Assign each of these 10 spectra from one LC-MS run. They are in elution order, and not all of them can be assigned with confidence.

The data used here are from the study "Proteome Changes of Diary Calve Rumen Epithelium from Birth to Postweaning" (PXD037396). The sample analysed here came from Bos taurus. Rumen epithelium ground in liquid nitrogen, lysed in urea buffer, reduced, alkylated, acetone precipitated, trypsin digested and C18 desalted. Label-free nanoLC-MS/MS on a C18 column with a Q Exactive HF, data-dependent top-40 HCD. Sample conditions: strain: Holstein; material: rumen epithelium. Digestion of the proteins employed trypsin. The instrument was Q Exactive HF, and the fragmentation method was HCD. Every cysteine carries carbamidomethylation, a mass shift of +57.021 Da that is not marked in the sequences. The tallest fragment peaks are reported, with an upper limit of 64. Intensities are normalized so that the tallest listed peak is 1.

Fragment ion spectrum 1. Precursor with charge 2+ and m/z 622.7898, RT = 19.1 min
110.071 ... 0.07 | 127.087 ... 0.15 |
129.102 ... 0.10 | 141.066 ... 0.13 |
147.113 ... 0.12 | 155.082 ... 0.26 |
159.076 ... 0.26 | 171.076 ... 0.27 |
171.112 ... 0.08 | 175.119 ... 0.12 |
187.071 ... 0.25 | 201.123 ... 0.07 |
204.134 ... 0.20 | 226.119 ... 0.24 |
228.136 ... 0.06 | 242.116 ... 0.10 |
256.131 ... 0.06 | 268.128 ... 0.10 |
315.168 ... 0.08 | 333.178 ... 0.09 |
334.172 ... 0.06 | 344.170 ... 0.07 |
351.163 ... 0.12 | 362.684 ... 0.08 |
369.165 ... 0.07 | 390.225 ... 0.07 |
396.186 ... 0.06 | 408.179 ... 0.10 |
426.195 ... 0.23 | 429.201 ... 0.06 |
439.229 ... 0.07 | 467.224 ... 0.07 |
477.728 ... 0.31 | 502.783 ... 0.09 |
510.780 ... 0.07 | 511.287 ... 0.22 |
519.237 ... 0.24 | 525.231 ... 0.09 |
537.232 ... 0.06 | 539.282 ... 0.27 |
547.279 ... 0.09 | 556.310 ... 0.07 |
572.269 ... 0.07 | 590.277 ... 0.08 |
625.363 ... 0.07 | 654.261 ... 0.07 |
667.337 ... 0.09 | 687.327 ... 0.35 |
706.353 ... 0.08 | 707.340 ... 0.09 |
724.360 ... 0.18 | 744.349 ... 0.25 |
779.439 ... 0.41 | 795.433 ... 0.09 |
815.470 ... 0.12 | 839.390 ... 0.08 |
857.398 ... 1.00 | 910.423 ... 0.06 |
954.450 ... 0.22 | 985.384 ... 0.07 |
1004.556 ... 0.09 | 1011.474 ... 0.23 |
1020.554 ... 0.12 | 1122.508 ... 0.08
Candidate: TPAQYDASELK plus a sodium ion in place of a proton (+21.982 Da), site not determined
Estimated confidence: 0.35
Competing matches: ASVGFGGSCFQK, probability 0.20; another sequence or form, probability 0.45
The evidence is split between these peptides.
Ion assignments under the best match:
y1 +K 147.113
y10++ 572.269
b9 985.384
y1-H2O 129.102
a2 171.112

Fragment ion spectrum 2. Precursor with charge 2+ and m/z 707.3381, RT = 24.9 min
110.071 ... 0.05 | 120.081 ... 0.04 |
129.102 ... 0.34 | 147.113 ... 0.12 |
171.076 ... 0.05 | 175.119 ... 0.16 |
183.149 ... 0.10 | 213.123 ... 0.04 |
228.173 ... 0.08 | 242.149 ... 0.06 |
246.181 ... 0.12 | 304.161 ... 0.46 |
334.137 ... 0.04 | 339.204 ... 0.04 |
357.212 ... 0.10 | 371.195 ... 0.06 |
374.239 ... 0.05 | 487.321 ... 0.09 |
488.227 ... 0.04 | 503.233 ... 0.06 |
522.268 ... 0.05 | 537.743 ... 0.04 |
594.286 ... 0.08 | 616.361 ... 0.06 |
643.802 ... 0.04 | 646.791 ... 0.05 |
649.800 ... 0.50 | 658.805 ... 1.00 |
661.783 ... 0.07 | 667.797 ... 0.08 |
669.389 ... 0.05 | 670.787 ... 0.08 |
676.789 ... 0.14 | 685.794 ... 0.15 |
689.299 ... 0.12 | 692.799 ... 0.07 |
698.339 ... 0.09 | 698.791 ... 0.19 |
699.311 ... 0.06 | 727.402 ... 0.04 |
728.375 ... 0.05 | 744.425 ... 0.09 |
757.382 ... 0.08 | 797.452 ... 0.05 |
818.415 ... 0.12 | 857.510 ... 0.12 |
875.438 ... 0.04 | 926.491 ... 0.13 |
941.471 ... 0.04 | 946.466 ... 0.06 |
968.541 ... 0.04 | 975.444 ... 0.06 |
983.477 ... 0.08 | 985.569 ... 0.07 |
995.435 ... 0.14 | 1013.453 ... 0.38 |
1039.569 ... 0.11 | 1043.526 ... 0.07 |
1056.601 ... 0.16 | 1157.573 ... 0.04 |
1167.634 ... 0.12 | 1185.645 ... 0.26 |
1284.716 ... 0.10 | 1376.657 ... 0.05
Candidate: QGAGGPGAGGFGAQGPK
Estimated confidence: 0.50
Competing matches: another sequence or form, probability 0.50
Ion assignments:
y1 +K 147.113
y9 818.415
y11 +GA 946.466
y12 +P 1043.526
y12++ 522.268
y14 +GG 1157.573
y1-H2O 129.102
prec-H2O++ 698.339
immonium F 120.081

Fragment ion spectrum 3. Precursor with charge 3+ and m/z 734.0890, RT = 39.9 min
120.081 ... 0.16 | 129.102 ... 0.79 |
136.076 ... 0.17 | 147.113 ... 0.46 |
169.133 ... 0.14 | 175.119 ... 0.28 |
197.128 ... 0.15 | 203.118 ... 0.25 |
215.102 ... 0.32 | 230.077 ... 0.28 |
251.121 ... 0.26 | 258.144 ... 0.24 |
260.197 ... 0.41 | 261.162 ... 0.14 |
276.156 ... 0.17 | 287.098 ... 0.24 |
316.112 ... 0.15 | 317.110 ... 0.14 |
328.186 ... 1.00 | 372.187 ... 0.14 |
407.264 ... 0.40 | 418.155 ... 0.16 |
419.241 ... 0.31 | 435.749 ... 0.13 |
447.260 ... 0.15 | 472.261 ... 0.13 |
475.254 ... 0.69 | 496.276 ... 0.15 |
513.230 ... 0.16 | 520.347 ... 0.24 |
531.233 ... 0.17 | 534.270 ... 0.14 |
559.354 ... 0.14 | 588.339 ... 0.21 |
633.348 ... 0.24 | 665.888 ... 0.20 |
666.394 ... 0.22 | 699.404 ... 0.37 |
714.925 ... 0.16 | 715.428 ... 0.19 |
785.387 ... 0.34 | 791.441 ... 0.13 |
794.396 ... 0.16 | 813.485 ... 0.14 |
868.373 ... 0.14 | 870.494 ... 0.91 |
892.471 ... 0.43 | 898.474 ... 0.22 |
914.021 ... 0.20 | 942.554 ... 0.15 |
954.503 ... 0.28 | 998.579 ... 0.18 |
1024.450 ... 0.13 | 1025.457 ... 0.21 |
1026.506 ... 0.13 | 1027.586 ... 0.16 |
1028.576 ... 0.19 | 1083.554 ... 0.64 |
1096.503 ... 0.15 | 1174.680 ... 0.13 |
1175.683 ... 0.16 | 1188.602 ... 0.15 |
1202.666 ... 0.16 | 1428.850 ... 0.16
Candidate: no reliable match

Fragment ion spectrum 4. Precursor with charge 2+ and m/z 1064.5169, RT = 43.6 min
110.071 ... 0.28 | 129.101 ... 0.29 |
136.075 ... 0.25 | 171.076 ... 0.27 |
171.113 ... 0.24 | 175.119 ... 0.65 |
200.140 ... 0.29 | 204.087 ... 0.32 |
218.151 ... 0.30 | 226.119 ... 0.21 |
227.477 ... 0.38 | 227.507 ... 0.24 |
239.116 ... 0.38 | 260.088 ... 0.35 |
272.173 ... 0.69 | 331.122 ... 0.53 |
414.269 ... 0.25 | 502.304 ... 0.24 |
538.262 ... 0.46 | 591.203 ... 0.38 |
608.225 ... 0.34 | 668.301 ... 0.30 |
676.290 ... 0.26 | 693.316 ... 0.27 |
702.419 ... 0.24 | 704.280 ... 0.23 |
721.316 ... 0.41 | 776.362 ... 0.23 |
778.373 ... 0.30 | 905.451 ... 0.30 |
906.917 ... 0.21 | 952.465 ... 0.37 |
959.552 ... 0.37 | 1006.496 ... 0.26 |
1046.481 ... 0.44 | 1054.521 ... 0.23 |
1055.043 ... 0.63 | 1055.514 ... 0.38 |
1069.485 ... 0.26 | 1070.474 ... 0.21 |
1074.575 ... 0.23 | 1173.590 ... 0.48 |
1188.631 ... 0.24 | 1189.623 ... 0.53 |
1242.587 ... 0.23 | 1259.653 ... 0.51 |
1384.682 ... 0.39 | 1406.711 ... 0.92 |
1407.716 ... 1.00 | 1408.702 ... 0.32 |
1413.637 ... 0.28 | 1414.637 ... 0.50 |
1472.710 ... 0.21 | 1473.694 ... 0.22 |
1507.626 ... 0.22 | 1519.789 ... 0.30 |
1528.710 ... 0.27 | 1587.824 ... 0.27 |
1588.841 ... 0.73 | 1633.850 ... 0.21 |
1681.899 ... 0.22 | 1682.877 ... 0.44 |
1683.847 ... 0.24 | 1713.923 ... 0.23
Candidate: SDGAYNIFANDKESIGNLAK at M+1
Estimated confidence: 0.99
Ion assignments:
y2 +AK 218.151
y5 +GNL 502.304
y7 +SI 702.419
y9 +KE 959.552
y10 +D 1074.575
y11 +N 1188.631
y12 +A 1259.653
y13 +F 1406.711
y14 +I 1519.789
y15 +N 1633.850
b3 +SDG 260.088
b4 +A 331.122
b6 +YN 608.225
b7 +I 721.316
y1-H2O 129.101
y2-H2O 200.140
b6-NH3 591.203
b7-NH3 704.280
a7 693.316
prec-NH3++ 1055.514
internal-YNIF 538.262
immonium Y 136.075
y13 M+1 1407.716

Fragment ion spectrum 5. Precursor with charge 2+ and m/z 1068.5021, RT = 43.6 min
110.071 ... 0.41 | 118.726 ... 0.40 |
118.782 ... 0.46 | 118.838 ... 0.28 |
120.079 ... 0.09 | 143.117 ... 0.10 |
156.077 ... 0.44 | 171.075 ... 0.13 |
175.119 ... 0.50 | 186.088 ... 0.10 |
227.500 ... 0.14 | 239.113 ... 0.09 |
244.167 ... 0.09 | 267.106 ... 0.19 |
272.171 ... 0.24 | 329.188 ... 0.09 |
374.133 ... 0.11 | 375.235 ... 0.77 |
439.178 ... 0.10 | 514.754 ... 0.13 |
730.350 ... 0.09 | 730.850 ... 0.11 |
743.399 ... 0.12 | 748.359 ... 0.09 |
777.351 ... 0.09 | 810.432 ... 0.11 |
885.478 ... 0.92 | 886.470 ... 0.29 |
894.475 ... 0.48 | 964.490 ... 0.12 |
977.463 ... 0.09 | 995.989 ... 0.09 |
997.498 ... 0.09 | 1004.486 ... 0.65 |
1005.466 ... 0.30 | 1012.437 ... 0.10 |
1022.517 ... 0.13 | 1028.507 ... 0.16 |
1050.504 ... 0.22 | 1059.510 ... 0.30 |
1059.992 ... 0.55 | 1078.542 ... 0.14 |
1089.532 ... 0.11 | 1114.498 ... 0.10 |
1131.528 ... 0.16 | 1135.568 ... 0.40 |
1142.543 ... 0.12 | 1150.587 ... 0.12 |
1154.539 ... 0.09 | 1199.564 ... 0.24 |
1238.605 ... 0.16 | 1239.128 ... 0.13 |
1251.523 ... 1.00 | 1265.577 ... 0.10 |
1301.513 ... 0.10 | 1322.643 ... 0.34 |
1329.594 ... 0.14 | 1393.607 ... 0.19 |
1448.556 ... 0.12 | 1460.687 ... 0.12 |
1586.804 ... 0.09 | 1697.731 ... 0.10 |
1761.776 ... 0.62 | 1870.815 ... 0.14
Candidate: GQVGGEINVEMDAAPGVDLSR with a sodium ion in place of a proton (+21.982 Da); the site is not settled
Estimated confidence: 0.40
Competing matches: another sequence or form, probability 0.60
Ion assignments:
y1 +R 175.119
y3 +LS 375.235
y7 743.399
y9 +AA 885.478
y15 1586.804
b2 +GQ 186.088
b8 777.351
b10 +VE 1005.466
b12 +MD 1251.523
b14 +AA 1393.607
b18 1761.776
a10 977.463
prec-H2O++ 1059.510
prec-NH3++ 1059.992

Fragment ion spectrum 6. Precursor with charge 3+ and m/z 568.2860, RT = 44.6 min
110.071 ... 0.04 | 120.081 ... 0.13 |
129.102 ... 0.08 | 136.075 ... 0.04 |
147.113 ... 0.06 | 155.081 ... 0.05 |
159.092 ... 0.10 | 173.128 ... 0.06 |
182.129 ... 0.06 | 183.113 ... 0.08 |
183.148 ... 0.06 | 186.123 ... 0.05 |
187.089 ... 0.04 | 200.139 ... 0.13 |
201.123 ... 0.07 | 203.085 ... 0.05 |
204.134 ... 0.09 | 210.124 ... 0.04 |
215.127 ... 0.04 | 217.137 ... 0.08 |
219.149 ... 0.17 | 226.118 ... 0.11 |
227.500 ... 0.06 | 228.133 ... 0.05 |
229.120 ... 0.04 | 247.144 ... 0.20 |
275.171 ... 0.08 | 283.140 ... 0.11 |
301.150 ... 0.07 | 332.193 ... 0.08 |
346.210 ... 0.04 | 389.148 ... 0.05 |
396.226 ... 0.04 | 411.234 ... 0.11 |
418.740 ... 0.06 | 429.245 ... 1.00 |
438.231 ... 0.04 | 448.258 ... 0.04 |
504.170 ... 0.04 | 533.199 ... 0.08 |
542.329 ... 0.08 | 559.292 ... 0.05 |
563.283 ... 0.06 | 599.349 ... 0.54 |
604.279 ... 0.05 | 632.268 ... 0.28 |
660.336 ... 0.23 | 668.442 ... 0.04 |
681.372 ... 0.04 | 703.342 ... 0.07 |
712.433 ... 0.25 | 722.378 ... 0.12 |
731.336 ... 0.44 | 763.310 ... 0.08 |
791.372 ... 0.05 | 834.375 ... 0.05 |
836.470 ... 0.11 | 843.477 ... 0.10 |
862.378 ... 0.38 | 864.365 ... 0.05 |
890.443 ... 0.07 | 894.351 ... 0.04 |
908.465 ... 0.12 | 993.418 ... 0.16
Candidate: not identified

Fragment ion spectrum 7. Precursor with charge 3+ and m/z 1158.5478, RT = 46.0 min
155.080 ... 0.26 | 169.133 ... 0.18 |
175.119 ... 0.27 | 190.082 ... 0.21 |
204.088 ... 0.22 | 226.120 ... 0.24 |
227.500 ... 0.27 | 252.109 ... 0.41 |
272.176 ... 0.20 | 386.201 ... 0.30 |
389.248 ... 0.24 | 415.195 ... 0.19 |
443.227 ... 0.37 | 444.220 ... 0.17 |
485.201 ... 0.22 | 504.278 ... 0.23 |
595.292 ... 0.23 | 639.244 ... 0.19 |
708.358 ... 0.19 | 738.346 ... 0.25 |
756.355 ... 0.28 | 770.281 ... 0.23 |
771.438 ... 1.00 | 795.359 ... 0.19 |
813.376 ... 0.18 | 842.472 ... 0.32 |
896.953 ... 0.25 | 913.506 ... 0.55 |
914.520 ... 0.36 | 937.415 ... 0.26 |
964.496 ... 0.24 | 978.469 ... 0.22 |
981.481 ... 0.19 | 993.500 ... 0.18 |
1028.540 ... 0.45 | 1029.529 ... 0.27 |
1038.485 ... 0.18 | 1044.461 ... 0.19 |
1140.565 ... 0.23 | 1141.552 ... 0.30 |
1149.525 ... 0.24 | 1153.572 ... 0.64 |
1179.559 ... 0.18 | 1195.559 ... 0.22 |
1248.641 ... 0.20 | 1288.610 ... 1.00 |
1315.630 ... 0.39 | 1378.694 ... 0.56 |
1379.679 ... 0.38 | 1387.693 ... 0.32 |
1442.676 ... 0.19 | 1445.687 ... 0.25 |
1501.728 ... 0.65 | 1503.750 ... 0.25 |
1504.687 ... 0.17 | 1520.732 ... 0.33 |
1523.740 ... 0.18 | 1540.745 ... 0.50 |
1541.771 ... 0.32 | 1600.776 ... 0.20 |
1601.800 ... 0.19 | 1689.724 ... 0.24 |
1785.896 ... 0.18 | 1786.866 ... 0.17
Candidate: NHEEEMKEFSNQLAGQVNVEMDAAPAVDLTR at M+1
Estimated confidence: 0.50
Competing matches: NHEEEMKEFSN[Deamidated]QLAGQVNVEMDAAPAVDLTR, probability 0.25; NHEEEMKEFSNQLAGQ[Deamidated]VNVEMDAAPAVDLTR, probability 0.10; another sequence or form, probability 0.15
Ion assignments under the best match:
y1 +R 175.119
y3 +LT 389.248
y4 +D 504.278
y7 +PAV 771.438
y8 +A 842.472
y9 +A 913.506
y10 +D 1028.540
y12 +EM 1288.610
y13 +V 1387.693
y14 +N 1501.728
y15 +V 1600.776
y17 +GQ 1785.896
b2 +NH 252.109
b5 +EEE 639.244
b6 +M 770.281
y11-H2O 1141.552
internal-SNQL 443.227

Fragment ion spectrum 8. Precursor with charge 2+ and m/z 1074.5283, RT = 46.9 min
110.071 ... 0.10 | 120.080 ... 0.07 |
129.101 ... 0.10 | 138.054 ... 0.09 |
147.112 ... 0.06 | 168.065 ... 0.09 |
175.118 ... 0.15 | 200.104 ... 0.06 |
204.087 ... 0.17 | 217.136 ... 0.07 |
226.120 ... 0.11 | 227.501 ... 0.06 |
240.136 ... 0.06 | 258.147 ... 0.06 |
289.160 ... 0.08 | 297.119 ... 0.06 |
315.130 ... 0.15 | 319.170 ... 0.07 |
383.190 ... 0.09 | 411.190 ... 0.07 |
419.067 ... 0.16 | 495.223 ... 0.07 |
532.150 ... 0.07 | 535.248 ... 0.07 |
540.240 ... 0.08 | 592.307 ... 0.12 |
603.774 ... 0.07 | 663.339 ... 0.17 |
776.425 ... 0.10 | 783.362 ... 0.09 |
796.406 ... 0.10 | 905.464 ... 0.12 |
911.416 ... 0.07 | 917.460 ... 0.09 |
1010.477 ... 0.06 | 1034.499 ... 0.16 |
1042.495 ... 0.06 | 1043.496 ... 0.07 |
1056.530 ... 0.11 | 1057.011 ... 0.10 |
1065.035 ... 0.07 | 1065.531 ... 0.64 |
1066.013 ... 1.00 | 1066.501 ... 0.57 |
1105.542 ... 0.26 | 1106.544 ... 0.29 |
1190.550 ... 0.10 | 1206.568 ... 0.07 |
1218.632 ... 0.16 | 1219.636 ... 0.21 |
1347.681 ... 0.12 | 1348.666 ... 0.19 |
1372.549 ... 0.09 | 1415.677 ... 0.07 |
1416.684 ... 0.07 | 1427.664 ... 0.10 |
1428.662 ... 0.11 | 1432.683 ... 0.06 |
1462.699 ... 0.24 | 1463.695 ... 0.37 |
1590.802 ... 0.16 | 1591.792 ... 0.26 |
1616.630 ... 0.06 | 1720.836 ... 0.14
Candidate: QADLEKDELAEELASSVSGR at M+1
Estimated confidence: 0.99
Ion assignments:
y1 +R 175.118
y3 +SG 319.170
y6 +SSV 592.307
y7 +A 663.339
y8 +L 776.425
y9 +E 905.464
y10 +E 1034.499
y11 +A 1105.542
y12 +L 1218.632
y13 +E 1347.681
y14 +D 1462.699
y15 +K 1590.802
b2 +QA 200.104
b3 +D 315.130
b9 1042.495
b3-H2O 297.119
b4-NH3 411.190
b5-NH3 540.240
b7-NH3 783.362
b8-H2O 911.416
prec-H2O++ 1065.035
prec-NH3++ 1065.531
b9 M+1 1043.496
y11 M+1 1106.544
y12 M+1 1219.636
y14 M+1 1463.695
y15 M+1 1591.792

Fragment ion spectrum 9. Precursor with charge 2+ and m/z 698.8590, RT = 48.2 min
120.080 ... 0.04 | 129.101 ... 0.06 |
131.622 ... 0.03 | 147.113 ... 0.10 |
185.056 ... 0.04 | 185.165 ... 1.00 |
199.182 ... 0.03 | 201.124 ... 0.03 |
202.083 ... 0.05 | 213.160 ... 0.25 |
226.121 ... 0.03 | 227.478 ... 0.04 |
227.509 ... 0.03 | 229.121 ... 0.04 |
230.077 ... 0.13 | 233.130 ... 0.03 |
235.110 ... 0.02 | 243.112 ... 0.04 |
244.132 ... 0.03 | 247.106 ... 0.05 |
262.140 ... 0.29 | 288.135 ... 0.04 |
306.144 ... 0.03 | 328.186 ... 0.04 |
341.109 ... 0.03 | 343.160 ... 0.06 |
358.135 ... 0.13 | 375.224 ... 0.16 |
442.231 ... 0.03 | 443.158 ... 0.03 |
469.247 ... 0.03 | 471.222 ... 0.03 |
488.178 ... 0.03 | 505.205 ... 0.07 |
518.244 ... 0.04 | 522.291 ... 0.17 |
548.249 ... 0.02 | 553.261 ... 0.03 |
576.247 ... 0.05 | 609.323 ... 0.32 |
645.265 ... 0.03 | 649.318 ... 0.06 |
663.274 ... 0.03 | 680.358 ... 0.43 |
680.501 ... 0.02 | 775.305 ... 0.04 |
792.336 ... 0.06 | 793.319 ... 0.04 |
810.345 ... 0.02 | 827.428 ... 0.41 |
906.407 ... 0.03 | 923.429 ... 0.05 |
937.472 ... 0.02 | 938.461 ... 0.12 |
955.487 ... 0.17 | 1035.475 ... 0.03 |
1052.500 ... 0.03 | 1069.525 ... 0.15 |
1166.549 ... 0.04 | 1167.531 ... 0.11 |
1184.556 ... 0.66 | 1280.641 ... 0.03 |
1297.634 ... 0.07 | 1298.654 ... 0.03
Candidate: VLN[Deamidated]NQFASFIDK
Estimated confidence: 0.99
Ion assignments:
y1 +K 147.113
y2 +D 262.140
y3 +I 375.224
y4 +F 522.291
y5 +S 609.323
y6 +A 680.358
y7 +F 827.428
y8 +Q 955.487
y9 +N 1069.525
y10 +N[Deamidated] 1184.556
y11 +L 1297.634
y11++ 649.318
b2 +VL 213.160
b3 +N[Deamidated] 328.186
b4 +N 442.231
y1-H2O 129.101
y2-H2O 244.132
y8-H2O 937.472
y8-NH3 938.461
y8-H2O++ 469.247
y9-NH3 1052.500
y10-H2O 1166.549
y10-NH3 1167.531
b5-NH3 553.261
a2 185.165
internal-N[Deamidated]N-CO 202.083
internal-N[Deamidated]N 230.077
internal-FAS-H2O 288.135
internal-FAS 306.144
internal-LN[Deamidated]N 343.160
internal-N[Deamidated]NQ 358.135
internal-LN[Deamidated]NQ 471.222
internal-N[Deamidated]NQF 505.205
immonium F 120.080

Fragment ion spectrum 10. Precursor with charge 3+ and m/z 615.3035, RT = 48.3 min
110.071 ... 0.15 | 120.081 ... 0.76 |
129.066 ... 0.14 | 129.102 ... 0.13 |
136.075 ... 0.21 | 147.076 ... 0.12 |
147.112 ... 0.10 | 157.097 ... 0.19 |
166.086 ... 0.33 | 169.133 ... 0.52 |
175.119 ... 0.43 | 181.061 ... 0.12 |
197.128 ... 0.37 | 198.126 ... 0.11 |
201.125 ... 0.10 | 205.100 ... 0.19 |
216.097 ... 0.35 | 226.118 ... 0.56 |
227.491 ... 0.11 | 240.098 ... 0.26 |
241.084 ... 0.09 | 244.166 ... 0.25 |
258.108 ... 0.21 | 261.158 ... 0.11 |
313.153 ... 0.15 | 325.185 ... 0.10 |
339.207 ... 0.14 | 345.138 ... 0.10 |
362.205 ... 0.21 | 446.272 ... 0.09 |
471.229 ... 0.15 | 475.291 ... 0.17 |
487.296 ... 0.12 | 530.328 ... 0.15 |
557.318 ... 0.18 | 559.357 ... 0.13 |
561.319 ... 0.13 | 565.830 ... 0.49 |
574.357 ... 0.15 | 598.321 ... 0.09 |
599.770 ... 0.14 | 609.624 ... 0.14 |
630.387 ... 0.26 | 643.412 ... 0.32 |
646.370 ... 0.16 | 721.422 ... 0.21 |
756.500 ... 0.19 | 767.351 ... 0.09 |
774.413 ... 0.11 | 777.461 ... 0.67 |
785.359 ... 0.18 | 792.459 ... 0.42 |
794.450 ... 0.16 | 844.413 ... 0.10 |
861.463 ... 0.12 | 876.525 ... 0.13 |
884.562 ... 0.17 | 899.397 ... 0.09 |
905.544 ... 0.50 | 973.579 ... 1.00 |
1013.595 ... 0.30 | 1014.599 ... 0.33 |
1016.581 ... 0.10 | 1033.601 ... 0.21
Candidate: none found